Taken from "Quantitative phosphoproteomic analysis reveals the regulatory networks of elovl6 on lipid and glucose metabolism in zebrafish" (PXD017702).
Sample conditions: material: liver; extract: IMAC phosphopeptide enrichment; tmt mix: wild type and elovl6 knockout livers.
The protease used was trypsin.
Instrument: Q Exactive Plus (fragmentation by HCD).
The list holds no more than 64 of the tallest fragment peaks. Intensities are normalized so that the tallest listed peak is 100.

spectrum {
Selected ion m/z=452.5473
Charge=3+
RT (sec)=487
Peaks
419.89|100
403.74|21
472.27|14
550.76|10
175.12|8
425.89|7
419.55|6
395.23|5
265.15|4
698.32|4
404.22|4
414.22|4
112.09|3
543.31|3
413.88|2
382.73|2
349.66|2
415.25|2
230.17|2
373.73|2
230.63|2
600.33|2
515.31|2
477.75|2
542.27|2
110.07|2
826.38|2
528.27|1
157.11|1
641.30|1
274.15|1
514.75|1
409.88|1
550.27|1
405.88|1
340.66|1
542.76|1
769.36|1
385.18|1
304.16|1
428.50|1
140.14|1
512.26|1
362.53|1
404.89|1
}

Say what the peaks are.
* 175.12 = y1
* 304.16 = y2
* 230.63 = y3(2+)
* 415.25 = b3
* 472.27 = b4
* 543.31 = b5
* 600.33 = b6
* 157.11 = y1-H2O
* 265.15 = y4-H3PO4(2+)
* 477.75 = b9-H3PO4(2+)
* 542.27 = b10-H3PO4(2+)
* 515.31 = a5
* 419.89 = p-H3PO4(3+)
* 112.09 = imm(R-NH3)
* 230.17 = whole tag

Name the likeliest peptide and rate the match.
[+229.1629]-GGAGAGES[+79.9663]RER 0.99

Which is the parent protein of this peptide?
U1 small nuclear ribonucleoprotein 70 kDa (snrnp70, Q6DRE8), residues 291 to 301.